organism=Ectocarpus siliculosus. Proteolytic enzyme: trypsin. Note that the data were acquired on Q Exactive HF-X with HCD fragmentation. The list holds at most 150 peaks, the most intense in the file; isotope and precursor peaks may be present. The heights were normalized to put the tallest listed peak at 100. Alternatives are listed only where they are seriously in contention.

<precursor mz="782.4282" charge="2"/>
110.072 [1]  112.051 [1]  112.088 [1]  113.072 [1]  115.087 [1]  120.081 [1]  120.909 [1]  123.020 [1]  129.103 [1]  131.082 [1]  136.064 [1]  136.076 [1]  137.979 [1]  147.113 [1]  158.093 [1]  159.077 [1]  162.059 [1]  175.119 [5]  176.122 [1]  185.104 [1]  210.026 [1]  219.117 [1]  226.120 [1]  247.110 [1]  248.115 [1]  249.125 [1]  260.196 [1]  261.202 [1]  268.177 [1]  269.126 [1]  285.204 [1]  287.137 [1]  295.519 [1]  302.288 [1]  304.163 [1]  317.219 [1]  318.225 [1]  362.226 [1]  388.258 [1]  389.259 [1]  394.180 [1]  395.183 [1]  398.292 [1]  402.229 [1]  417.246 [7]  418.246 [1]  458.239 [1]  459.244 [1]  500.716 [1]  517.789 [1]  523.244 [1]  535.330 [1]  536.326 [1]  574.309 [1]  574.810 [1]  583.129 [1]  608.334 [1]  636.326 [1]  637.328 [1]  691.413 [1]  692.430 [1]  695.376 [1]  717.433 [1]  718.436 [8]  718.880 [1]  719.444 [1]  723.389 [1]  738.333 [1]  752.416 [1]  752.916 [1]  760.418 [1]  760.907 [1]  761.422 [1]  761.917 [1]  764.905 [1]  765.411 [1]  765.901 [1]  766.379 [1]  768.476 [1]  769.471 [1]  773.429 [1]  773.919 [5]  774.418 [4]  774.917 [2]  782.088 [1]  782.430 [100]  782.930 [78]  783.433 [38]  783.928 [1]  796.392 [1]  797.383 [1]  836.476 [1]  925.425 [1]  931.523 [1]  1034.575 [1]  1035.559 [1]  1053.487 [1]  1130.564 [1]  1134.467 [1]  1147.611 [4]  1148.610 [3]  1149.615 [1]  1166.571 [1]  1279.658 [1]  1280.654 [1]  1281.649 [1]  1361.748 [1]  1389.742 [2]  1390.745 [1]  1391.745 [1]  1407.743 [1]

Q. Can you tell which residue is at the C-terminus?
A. Arginine (R)

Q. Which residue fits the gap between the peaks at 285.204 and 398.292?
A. gap=113.088; residue=leucine or isoleucine (L/I); residue mass=113.084

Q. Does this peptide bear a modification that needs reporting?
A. The answer is no.

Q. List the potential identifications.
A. KRLLQEYTDIER [secure]

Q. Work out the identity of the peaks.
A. 175.119 (y1); 304.163 (y2); 417.246 (y3); 796.392 (y6); 925.425 (y7); 1053.487 (y8); 1166.571 (y9); 1279.658 (y10); 285.204 (b2); 398.292 (b3); 768.476 (b6); 1147.611 (b9); 574.309 (b9++); 1389.742 (b11); 695.376 (b11++); 158.093 (y1-NH3); 287.137 (y2-NH3); 268.177 (b2-NH3); 1361.748 (a11); 773.429 (p-H2O++); 773.919 (p-NH3++); 782.430 (p++); 112.088 (immonium R-NH3); 136.076 (immonium Y); 176.122 (y1 isotope); 418.246 (y3 isotope); 574.810 (b9++ isotope); 774.418 (p-NH3++ isotope); 774.917 (p-NH3++ 2nd isotope); 782.930 (p++ isotope); 783.433 (p++ 2nd isotope); 783.928 (p++ 3rd isotope); 1148.610 (b9 isotope); 1149.615 (b9 2nd isotope); 1280.654 (y10 isotope); 1281.649 (y10 2nd isotope); 1390.745 (b11 isotope); 1391.745 (b11 2nd isotope)

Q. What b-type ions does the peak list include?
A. b2, b3, b6, b9 and b11.

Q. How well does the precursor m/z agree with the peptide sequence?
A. Computed m/z 782.4281, giving +0.1 ppm error.

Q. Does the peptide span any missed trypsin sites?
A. 2 skipped, after K1 and R2.